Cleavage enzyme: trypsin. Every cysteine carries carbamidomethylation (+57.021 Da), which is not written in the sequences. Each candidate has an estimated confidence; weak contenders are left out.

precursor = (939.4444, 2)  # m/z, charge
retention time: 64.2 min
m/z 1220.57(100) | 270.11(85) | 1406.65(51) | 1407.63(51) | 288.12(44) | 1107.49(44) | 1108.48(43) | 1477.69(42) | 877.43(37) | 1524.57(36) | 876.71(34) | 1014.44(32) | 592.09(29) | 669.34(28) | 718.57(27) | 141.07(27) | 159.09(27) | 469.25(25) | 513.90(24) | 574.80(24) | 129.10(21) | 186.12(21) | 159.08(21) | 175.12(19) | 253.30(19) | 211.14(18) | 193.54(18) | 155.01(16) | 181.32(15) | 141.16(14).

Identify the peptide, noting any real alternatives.
ASEIAWLDDAHAEFFR
Est. probability: 0.99

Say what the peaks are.
mz,ion
1220.57,y10
270.11,b3-H2O
1406.65,y11
288.12,b3
1107.49,y9
1477.69,y12
877.43,y7
669.34,y5
141.07,b2-H2O
159.09,immonium W
469.25,y3
159.08,b2
175.12,y1